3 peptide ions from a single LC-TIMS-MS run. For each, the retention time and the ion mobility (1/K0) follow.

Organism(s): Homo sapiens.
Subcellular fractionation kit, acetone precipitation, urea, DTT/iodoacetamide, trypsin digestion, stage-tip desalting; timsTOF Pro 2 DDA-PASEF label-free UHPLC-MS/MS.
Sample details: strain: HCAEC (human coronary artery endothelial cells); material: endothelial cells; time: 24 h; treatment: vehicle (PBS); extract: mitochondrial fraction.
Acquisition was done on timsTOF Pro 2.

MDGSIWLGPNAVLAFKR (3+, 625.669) RT 45.7 min; 1/K0 = 0.901
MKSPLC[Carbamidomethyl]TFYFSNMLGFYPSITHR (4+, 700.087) RT 50.3 min; 1/K0 = 0.921
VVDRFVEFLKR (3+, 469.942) RT 28.9 min; 1/K0 = 0.764